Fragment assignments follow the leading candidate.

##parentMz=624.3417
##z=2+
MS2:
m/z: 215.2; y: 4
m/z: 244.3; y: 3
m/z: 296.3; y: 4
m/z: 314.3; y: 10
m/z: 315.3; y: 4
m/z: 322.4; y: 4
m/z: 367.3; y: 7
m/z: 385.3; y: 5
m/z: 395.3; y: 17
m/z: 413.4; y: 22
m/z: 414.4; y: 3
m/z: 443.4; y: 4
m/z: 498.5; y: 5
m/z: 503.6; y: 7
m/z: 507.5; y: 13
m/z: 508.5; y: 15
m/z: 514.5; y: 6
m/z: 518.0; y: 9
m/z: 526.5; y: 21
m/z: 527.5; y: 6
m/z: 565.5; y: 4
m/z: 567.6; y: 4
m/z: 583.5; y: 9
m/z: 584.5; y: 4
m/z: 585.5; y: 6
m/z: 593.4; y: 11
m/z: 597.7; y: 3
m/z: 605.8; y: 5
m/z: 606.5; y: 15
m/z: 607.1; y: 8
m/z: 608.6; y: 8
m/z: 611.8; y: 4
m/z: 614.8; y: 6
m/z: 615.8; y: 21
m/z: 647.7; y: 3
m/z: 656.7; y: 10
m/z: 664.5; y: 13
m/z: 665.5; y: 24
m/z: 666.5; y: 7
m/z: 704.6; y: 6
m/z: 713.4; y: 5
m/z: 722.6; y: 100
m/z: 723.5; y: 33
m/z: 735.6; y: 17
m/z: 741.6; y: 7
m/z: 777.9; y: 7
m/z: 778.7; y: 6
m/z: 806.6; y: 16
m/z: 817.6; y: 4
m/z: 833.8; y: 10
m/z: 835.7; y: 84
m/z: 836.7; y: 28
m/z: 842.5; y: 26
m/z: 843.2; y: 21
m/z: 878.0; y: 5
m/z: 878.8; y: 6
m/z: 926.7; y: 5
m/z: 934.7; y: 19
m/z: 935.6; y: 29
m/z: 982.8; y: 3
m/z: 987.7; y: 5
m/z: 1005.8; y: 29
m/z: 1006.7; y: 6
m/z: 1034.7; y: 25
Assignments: {"y2 +FR": 322.4, "y4 +GQ": 507.5, "y5 +T": 608.6, "y6 +G": 665.5, "y7 +G": 722.6, "y8 +I": 835.7, "y9 +V": 934.7, "y10 +A": 1005.8, "y10++": 503.6, "b3 +EIA": 314.3, "b4 +V": 413.4, "b5 +I": 526.5, "b6 +G": 583.5, "b8 +GT": 741.6, "b10 +GQ": 926.7, "y8-H2O": 817.6, "y10-H2O": 987.7, "b3-H2O": 296.3, "b4-H2O": 395.3, "b5-H2O": 508.5, "b6-H2O": 565.5, "a2": 215.2, "a4": 385.3, "a5": 498.5, "prec-H2O++": 615.8, "b4 isotope": 414.4, "b5 isotope": 527.5, "b6 isotope": 584.5, "y6 isotope": 666.5, "y7 isotope": 723.5, "y8 isotope": 836.7, "y10 isotope": 1006.7}
Suggested sequence: EIAVIGGTGQFR
P(correct): 0.99
Modifications: none
Elemental formula: C55H90N16O17
Calculated monoisotopic mass: 1246.6670 Da
Error: +1.5 ppm

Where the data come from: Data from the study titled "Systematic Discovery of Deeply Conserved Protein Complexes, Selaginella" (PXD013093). The sample derives from Selaginella moellendorffii. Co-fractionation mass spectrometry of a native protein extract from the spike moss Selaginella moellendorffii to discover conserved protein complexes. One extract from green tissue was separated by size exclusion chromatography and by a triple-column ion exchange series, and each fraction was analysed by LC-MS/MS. Experimental condition: run type: fraction series; material: green tissue; extract: native protein extract, size exclusion chromatography; fraction: SEC fraction 26. Peptides were generated by digestion with trypsin. The instrument in this experiment was Orbitrap Fusion Lumos. Fragment m/z values are accurate only to about 0.5.